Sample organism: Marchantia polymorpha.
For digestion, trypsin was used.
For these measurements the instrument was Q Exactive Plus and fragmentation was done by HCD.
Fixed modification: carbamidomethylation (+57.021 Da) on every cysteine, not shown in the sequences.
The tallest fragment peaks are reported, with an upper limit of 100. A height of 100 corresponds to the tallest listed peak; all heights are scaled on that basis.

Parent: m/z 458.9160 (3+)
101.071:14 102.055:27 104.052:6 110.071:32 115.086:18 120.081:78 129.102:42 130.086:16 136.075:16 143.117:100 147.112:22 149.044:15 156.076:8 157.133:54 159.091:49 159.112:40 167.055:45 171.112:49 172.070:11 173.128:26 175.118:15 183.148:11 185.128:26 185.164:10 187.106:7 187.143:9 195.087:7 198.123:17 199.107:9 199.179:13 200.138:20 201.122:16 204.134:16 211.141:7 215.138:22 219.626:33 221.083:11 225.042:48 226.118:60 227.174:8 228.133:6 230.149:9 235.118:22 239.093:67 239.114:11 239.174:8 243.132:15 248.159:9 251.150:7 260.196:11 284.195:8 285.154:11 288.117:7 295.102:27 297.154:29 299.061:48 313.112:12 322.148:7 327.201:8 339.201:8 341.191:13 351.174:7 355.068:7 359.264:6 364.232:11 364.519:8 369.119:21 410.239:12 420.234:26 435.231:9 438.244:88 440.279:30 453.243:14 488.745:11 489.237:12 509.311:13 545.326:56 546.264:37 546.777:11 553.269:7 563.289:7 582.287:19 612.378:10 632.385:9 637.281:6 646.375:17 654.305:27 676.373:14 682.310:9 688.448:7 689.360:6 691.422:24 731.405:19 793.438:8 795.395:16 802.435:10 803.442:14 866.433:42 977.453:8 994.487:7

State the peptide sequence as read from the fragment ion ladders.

The precursor, m/z 458.9160 with charge state 3+, has neutral mass 1373.726 Da.

Start at 19.018 (water plus a proton) and follow the y series from the C-terminus:
y1 147.112: +128.094 = K
y2 204.134: +57.022 = G
y3 341.191: +137.057 = H
y4 438.244: +97.053 = P
y5 553.269: +115.025 = D
y6 682.310: +129.041 = E
y7 795.395: +113.085 = L/I
y8 866.433: +71.038 = A
y9 994.487: +128.054 = Q
Interval from the last y ion to the full peptide (MH+): 380.25 = an open gap

The b series goes from the N-terminus, and its starting value is a proton (1.007):
b2 171.112: +170.105 = maybe A + V, or G + L/I; order not shown
b3 284.195: +113.083 = L/I
b5 509.311: +225.116 = maybe P + Q; order not shown

Across the two ladders, b 284.195 to the complement of y 994.487: 97.06 = P

Together the steps give [170.105]LPQALEDPHGK, with each open stretch written as its mass. Each L may be isoleucine.

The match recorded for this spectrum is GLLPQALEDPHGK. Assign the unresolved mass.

170.105: GL, 170.106 by calculation
Calculated mass 1373.730 Da; observed 1373.726 Da.

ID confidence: almost certain, 99%
Assignments: 147.112 = y(1)+; 204.134 = y(2)+; 341.191 = y(3)+; 438.244 = y(4)+; 219.626 = y(4)++; 553.269 = y(5)+; 682.310 = y(6)+; 795.395 = y(7)+; 866.433 = y(8)+; 994.487 = y(9)+; 364.519 = y(10)+++; 171.112 = b(2)+; 284.195 = b(3)+; 509.311 = b(5)+; 129.102 = y(1)-H2O+; 130.086 = y(1)-NH3+; 187.106 = y(2)-NH3+; 420.234 = y(4)-H2O+; 977.453 = y(9)-NH3+; 488.745 = y(9)-H2O++; 489.237 = y(9)-NH3++; 143.117 = a(2)+; 453.243 = p-NH3+++; 297.154 = int. PQA; 339.201 = int. LPQ; 410.239 = int. LPQA; 654.305 = int. PQALED; 101.071 = Imm-Q; 102.055 = Imm-E; 110.071 = Imm-H